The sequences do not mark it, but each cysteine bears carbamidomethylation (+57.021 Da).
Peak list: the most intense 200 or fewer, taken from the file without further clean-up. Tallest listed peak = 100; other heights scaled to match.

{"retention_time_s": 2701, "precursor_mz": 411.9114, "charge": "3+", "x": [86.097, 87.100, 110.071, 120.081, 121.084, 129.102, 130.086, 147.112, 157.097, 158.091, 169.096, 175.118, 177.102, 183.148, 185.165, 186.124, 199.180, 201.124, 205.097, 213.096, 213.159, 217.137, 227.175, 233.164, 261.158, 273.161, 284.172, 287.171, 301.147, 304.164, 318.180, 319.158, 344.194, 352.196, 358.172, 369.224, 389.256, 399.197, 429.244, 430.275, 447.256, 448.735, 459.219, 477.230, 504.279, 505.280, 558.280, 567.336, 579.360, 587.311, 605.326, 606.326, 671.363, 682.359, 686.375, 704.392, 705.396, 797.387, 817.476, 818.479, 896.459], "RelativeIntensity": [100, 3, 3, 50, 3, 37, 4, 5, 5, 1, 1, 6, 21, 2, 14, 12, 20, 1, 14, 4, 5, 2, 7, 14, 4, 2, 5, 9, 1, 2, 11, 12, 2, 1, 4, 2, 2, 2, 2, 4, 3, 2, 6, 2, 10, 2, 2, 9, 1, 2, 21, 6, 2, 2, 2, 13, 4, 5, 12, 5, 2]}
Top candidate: VGFILVTGKGDK
P(correct): 99%
Next best: nothing close
Molecular formula: C57H96N14O16; Explained intensity: 81%; Residues whose order the peaks leave open: V1-G2, G10-D11
Assignments:
| m/z | ion |
|---|---|
| 147.112 | y1 |
| 319.158 | y3 |
| 447.256 | y4 |
| 504.279 | y5 |
| 605.326 | y6 |
| 704.392 | y7 |
| 817.476 | y8 |
| 157.097 | b2 |
| 304.164 | b3 |
| 130.086 | y1-NH3 |
| 301.147 | y3-H2O |
| 429.244 | y4-H2O |
| 587.311 | y6-H2O |
| 686.375 | y7-H2O |
| 344.194 | y7-NH3++ |
| 129.102 | a2 |
| 177.102 | internal GF-CO |
| 185.165 | internal LV-CO |
| 186.124 | internal GK |
| 201.124 | internal VT |
| 205.097 | internal GF |
| 213.159 | internal LV |
| 233.164 | internal FI-CO |
| 261.158 | internal FI |
| 287.171 | internal TGK |
| 318.180 | internal GFI |
| 358.172 | internal GKGD |
| 86.097 | immonium L/I |
| 120.081 | immonium F |
| 87.100 | immonium L/I 13C |
| 121.084 | immonium F 13C |
| 505.280 | y5 13C |
| 606.326 | y6 13C |
| 705.396 | y7 13C |
| 818.479 | y8 13C |
Likely co-fragmented peptide: ILIVDDHGVVR (3+), giving y1 175.118, b2 227.175, y4 430.275, y5 567.336, y6 682.359, y7 797.387, y8 896.459

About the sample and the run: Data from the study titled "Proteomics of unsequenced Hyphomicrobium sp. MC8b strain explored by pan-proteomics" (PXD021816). Source species: Hyphomicrobium sp. MC8b. Recorded for this sample: strain: MC8b; material: cells; medium: mineral minimal medium; time: exponential phase; genome: PRJEB40967. Enzymatic digestion was performed using trypsin. Acquisition was done on Q Exactive HF.